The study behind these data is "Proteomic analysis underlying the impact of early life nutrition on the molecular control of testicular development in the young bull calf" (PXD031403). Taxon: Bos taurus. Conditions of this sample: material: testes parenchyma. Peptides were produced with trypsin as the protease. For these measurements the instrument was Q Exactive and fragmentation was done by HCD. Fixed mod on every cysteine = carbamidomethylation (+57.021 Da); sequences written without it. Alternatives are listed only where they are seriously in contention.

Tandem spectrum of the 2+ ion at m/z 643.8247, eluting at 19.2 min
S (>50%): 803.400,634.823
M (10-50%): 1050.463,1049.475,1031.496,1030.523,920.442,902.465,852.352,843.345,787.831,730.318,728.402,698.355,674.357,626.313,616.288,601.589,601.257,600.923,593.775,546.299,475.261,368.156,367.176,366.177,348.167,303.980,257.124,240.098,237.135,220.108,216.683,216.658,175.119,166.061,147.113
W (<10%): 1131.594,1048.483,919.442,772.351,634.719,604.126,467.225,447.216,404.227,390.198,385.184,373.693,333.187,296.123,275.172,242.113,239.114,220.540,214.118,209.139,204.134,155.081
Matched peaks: 175.119: y1 | 214.118: internal AAA | 239.114: b2-H2O | 240.098: b2-NH3 | 257.124: b2 | 333.187: y3 | 367.176: b3-H2O | 368.156: b3-NH3 | 385.184: b3 | 404.227: y4 | 467.225: b4-NH3 | 475.261: y5 | 546.299: y6 | 634.823: prec-H2O++ | 674.357: y7 | 803.400: y8 | 902.465: y9 | 1030.523: y10
Top candidate: QQQVEQAAAASR
How sure: 0.99
PTMs: none
Theoretical neutral mass: 1285.6375 Da
Share of listed intensity explained: 40%
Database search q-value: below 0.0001
Organism: Bos taurus